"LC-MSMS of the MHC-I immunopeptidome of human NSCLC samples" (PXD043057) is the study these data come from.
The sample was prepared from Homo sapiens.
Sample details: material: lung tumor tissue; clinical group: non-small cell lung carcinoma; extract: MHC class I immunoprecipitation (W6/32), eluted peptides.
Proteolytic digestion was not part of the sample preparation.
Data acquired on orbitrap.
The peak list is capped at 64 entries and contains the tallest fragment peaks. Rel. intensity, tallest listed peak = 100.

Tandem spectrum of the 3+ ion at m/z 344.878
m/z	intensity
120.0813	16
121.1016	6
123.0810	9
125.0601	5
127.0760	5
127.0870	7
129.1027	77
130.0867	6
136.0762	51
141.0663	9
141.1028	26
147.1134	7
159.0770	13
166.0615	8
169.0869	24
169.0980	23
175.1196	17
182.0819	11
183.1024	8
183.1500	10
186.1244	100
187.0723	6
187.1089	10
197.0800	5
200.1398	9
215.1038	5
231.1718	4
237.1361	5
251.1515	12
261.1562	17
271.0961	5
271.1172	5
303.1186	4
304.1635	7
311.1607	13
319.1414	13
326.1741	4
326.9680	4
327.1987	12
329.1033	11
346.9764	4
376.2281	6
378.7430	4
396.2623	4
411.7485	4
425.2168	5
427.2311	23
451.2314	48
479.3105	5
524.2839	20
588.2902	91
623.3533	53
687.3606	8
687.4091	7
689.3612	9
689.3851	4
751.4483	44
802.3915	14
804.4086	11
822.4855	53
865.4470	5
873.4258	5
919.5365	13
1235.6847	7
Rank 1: IPAKVVRSY
Confidence: very high, 99%
PTMs: none | Matched intensity: 27% | Bond coverage: 7 of 8 | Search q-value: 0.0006 | Source protein: C-C motif chemokine 21 (CCL21, O00585) | Position in protein: 40-48 | Observed mass: 1031.612 Da | Residues whose order the peaks leave open: R7-S8
Fragment annotation: {"imm. Y": 136.0762, "y(1)": 182.0819, "a(2)": 183.1500, "y(6)²⁺": 376.2281, "PAKV internal": 396.2623, "y(7)²⁺": 411.7485, "y(3)": 425.2168, "y(4)": 524.2839, "y(5)": 623.3533, "y(6)": 751.4483, "y(7)": 822.4855, "y(8)": 919.5365}